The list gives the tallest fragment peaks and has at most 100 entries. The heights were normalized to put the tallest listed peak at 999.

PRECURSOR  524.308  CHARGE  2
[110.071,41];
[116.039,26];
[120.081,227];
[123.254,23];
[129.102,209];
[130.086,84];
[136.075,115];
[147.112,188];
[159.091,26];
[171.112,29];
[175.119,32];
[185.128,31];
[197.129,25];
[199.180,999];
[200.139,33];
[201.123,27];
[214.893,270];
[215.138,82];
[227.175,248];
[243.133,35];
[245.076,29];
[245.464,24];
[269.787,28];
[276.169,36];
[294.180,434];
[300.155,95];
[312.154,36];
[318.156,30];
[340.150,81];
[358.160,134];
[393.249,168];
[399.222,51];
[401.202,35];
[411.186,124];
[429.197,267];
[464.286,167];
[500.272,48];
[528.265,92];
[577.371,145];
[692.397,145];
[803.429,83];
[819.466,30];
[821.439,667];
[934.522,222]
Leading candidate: LLEDIAVFK (prob. 0.99)
Backbone bonds with an ion: 8 of 8; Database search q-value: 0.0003
Assignments: imm F 120.081, y1-H2O 129.102, y1-NH3 130.086, y1 147.112, internal-AV 171.112, internal-IA 185.128, a2 199.180, internal-LE-CO 215.138, b2 227.175, internal-LE 243.133, internal-ED 245.076, y2-H2O 276.169, y2 294.180, internal-DIA 300.155, internal-LED-H2O 340.150, internal-LED 358.160, y3 393.249, internal-DIAV 399.222, internal-EDIA 429.197, y4 464.286, y5 577.371, y6 692.397, y7-H2O 803.429, y7 821.439, y8 934.522

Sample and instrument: The origin of the sample is Nautilia sp. PV-1. The study examines how hydrostatic pressure affects protein expression in a piezophilic, thermophilic, chemolithoautotrophic deep-sea vent bacterium. Cells were grown in a high-pressure continuous culture at high pressure (20 MPa) and low pressure, and in low-pressure batch culture, and compared by label-free spectral-counting proteomics with two biological and two technical replicates. The digesting enzyme was trypsin. These spectra were measured on Q Exactive HF.